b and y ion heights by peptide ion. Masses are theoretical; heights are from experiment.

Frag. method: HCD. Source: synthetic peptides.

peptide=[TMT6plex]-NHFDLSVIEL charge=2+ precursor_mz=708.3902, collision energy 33
132.102:38 y1
261.145:58 y2
344.213:19 b1
374.229:38 y3
428.729:500 b5^2
472.245:1000 b6^2
481.272:96 b2
521.780:192 b7^2
578.322:58 b8^2
628.340:58 b3
642.843:38 b9^2
743.367:154 b4
856.451:96 b5
943.484:135 b6
1042.552:173 b7
1155.636:58 b8

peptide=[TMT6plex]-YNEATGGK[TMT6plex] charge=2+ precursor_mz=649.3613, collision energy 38
376.276:470 y1
393.234:1000 b1
433.297:340 y2
490.319:670 y3
507.276:450 b2
591.366:840 y4
636.319:800 b3
662.403:690 y5
707.356:660 b4
791.446:390 y6
808.404:430 b5
905.489:750 y7

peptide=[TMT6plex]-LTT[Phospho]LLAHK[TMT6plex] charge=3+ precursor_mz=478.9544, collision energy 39
257.171:1000 y2^2
292.690:280 y3^2
343.254:160 b1
349.232:40 y4^2
376.276:960 y1
405.774:10 y5^2
444.302:80 b2
513.335:620 y2
584.372:360 y3
697.456:60 y4
738.400:10 b4
851.484:10 b5

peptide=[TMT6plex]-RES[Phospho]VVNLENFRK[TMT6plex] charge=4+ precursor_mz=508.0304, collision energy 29
193.639:70 b1^2
258.161:250 b2^2
340.226:60 y3^2
341.660:320 b3^2
376.276:600 y1
397.248:450 y4^2
440.728:240 b5^2
461.769:260 y5^2
497.750:250 b6^2
518.311:240 y6^2
554.292:90 b7^2
575.333:1000 y7^2
618.813:140 b8^2
624.867:730 y8^2
674.401:440 y9^2
749.369:40 b10^2

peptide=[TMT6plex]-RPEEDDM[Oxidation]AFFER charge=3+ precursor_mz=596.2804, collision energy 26
175.119:340 y1
193.639:30 b1^2
304.162:40 y2
306.687:70 b3^2
371.208:80 b4^2
386.271:30 b1
408.689:20 y6^2
428.722:820 b5^2
451.230:100 y3
486.235:1000 b6^2
559.753:110 b7^2
595.271:130 b8^2
598.298:130 y4
668.806:190 b9^2
742.340:120 b10^2
806.861:390 b11^2
816.371:330 y6
931.398:220 y7
1046.425:30 y8

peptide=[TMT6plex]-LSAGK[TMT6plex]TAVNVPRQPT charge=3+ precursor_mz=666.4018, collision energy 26
120.066:30 y1
217.118:240 y2
343.254:310 b1
345.177:60 y3
430.286:50 b2
458.305:200 b5^2
501.323:60 b3
508.829:130 b6^2
544.347:370 b7^2
593.882:400 b8^2
598.331:280 y5
650.903:460 b9^2
700.437:1000 b10^2
748.941:110 y12^2
784.460:90 y13^2
811.442:150 y7
827.014:110 b12^2
827.976:410 y14^2
910.510:90 y8